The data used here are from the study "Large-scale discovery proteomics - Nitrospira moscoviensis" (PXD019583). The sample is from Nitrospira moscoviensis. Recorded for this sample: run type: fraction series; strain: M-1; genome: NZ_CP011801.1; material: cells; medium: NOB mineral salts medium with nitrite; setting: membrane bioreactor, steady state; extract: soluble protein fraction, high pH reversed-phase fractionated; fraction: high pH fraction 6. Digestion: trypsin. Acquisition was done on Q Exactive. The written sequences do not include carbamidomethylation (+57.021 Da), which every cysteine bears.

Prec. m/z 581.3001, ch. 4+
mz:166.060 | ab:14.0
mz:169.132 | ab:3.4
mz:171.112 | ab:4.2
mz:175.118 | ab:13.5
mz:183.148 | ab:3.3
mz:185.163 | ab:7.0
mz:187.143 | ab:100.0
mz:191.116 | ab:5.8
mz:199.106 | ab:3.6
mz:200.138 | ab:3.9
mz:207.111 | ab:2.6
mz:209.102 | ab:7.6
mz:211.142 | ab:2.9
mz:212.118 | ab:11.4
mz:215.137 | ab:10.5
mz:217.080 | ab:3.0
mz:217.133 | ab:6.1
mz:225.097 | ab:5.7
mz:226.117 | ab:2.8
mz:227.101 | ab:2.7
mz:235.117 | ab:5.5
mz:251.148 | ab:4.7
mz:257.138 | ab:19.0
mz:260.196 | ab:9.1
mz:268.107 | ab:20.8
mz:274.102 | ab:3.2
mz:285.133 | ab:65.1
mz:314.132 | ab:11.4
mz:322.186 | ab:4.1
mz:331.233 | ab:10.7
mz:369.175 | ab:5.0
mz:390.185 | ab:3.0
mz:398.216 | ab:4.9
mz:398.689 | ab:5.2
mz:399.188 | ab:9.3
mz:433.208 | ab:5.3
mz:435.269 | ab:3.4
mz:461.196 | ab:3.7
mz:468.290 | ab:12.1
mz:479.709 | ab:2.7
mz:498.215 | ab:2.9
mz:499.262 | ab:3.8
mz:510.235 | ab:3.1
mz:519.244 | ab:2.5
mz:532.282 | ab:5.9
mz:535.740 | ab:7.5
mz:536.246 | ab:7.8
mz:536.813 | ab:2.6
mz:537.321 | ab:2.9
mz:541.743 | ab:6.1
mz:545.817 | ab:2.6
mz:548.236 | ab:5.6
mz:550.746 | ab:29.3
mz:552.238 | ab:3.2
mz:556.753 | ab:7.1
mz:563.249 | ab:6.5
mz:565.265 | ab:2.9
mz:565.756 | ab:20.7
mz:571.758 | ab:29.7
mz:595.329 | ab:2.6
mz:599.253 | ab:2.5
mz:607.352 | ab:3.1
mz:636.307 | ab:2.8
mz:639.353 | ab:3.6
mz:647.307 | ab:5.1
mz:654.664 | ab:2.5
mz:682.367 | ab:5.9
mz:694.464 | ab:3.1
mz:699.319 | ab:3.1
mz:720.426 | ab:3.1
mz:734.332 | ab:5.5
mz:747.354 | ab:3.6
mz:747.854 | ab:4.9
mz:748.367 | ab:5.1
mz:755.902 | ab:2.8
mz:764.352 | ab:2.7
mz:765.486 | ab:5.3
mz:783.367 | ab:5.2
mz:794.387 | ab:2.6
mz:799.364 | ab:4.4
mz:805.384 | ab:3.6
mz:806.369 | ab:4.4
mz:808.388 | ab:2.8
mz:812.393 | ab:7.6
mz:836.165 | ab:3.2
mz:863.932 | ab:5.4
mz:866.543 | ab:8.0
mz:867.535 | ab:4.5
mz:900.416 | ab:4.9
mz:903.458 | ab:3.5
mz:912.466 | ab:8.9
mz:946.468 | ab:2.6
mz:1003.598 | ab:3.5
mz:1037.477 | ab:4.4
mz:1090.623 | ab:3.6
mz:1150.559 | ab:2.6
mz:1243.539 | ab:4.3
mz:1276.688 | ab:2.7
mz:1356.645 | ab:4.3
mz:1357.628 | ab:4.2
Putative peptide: TIFHPTDFSADSHTALIHALK - 99%
Modified residues: none
Elemental formula: C106H160N28O31
Share of listed intensity explained: 33%
Bond coverage: 14 of 20
Organism: Nitrospira moscoviensis
Order taken from the database: T1-I2, F3-H4, T6-D7, A10-D11, L20-K21
Annotated peaks:
- 187.143: a2
- 215.137: b2
- 260.196: y2
- 274.102: internal SAD
- 314.132: internal PTD
- 322.186: internal IHA
- 331.233: y3
- 398.216: internal IFH
- 435.269: internal ALIH
- 468.290: y4
- 499.262: b4
- 536.813: y10-18^2
- 545.817: y10^2
- 548.236: internal PTDFS
- 682.367: y13^2
- 694.464: y6
- 755.902: y14^2
- 765.486: y7
- 794.387: b7-18
- 812.393: b7
- 863.932: y16^2
- 866.543: y8
- 903.458: y17-18^2
- 912.466: y17^2
- 1003.598: y9
- 1090.623: y10
- 1276.688: y12